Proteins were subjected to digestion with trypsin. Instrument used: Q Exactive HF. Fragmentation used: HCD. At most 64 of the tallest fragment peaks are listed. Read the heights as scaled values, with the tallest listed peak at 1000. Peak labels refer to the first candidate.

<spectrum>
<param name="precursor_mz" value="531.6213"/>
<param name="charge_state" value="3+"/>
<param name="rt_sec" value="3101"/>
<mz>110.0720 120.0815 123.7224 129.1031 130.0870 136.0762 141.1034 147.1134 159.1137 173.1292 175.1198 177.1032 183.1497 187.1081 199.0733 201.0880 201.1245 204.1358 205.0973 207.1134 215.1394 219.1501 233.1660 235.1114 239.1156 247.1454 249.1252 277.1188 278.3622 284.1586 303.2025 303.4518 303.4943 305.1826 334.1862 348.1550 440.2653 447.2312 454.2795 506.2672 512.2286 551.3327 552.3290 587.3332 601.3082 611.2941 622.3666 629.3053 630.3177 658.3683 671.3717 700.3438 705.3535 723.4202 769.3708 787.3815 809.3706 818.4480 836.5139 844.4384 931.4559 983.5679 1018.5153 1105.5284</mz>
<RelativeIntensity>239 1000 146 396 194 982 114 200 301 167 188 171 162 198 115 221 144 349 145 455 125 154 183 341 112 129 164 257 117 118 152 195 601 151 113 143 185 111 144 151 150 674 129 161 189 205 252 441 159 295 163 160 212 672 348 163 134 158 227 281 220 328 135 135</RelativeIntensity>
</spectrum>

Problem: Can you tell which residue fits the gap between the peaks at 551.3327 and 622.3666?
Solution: The difference is 71.0339, which corresponds to alanine (A), residue mass 71.0371.

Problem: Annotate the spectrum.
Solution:
ion	m/z
y1 +K	147.1134
y3 2+ +VA	159.1137
y4 +H	454.2795
y5 +P	551.3327
y6 +A	622.3666
y7 +T	723.4202
y8 +I	836.5139
y9 +F	983.5679
b2 +YA	235.1114
y1-H2O	129.1031
y1-NH3	130.0870
y2-NH3	201.1245
y12-NH3 2+	671.3717
a2	207.1134
internal AE	201.0880
internal IT	215.1394
internal FV-CO	219.1501
internal FV	247.1454
internal EF-CO	249.1252
internal EF	277.1188
internal PHV	334.1862
internal AEF	348.1550
immonium H	110.0720
immonium F	120.0815
immonium Y	136.0762

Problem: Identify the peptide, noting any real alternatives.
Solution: YAEFVFITAPHVAK
How sure: confident

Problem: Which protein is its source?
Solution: Esterase CG5412 (CG5412, Q9VDL1), residues 60 to 73.

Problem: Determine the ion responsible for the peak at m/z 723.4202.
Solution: m/z 723.4202: y7, the last 7 residues (TAPHVAK), charge 1+.

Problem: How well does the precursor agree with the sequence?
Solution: Theory gives m/z 531.6206; the error is then +1.4 ppm.

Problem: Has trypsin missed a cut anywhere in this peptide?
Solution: Zero missed sites.